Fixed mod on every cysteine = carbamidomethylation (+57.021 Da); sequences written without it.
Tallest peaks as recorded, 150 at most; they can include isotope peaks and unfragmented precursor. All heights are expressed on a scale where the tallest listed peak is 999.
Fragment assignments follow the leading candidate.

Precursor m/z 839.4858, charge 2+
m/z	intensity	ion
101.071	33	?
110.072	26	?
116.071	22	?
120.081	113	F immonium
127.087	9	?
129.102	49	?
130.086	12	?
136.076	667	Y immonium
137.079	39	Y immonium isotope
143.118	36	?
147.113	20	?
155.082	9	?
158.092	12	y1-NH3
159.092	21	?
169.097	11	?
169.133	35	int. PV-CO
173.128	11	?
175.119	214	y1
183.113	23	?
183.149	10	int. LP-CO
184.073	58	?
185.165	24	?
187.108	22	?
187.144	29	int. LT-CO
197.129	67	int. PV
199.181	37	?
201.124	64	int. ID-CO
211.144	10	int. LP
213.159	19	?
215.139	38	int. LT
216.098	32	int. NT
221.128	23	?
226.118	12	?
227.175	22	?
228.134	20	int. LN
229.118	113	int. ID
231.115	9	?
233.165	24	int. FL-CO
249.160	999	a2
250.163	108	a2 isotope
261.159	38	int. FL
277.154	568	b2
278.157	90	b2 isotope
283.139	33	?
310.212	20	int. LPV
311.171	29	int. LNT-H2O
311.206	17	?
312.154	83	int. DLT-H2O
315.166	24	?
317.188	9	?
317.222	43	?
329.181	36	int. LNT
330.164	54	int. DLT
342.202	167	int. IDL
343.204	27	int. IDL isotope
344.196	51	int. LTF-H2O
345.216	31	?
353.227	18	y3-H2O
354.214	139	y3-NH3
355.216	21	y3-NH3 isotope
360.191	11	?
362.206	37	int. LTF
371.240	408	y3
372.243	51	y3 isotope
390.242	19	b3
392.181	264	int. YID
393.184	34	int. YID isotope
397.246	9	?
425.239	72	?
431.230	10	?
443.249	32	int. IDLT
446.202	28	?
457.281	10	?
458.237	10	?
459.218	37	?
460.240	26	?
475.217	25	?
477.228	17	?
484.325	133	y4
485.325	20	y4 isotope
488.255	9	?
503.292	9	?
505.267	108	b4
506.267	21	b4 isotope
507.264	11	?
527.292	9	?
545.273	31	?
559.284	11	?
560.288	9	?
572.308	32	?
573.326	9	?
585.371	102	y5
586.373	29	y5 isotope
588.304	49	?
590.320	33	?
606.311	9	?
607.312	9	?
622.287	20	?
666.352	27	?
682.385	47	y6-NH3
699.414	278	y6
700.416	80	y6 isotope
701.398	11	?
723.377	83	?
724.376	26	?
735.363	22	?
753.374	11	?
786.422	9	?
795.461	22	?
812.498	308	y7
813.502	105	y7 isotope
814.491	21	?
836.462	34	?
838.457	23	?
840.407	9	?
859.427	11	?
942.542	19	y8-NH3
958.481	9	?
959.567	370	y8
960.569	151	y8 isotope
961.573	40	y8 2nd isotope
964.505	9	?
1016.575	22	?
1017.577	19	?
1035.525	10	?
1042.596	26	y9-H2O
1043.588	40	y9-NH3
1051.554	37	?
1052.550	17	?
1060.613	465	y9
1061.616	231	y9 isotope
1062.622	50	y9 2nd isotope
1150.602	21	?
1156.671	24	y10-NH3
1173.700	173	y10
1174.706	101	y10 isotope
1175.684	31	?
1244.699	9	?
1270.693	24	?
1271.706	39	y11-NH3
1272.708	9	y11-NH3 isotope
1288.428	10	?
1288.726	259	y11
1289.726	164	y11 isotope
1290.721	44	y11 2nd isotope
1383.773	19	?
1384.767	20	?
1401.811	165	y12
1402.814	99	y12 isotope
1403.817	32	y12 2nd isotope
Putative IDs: {"IYIDLTFLNTLPVR": "99%"}
Modified residues: none
Elemental formula: C80H128N18O21
Explained intensity: 83%
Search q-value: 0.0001
Species: Neurospora crassa
Stretches of unproven order: I1-Y2, P12-V13

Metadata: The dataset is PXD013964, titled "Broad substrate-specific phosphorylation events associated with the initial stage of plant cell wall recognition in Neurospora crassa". Origin (species): Neurospora crassa. Sample details: strain: FGSC 2489; genotype: wild type; medium: Vogel's salts, pre-grown on 2% sucrose; treatment: glucomannodextrins; dose: 2 mM; time: 2 minute. Proteins were cut into peptides with trypsin. Instrument used: Q Exactive.